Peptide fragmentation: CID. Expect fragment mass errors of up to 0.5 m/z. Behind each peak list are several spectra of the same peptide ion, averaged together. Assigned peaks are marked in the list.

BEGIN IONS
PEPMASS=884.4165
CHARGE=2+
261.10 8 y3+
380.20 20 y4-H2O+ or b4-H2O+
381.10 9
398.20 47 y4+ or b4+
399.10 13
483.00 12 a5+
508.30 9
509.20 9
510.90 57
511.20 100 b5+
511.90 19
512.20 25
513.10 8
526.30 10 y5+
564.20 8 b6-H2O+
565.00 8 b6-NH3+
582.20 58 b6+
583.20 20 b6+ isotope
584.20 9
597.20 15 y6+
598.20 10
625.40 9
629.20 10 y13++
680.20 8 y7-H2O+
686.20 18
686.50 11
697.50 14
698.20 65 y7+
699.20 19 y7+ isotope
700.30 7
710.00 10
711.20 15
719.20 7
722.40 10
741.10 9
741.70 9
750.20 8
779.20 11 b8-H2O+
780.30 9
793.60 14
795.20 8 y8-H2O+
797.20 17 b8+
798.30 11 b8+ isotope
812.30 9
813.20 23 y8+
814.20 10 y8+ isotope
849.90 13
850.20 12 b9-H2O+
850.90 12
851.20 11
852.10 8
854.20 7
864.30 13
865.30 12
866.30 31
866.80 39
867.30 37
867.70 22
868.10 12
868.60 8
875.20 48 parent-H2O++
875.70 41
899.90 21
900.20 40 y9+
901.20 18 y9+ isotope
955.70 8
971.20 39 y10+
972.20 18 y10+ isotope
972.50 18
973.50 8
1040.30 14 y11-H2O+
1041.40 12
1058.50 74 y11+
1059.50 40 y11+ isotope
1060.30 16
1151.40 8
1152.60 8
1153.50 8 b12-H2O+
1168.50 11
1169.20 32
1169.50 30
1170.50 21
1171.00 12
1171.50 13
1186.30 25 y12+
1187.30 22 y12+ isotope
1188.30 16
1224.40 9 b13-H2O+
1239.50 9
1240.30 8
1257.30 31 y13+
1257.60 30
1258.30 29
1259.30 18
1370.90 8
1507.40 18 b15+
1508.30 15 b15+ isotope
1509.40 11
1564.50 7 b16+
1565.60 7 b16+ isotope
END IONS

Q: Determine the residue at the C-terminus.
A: K, lysine.

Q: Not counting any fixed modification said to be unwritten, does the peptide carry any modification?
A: Yes, it bears cyclisation to pyroglutamate on Q1.

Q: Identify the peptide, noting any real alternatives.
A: {"Q[Gln->pyro-Glu]ASQLAQSASDTAQHGGK": "secure"}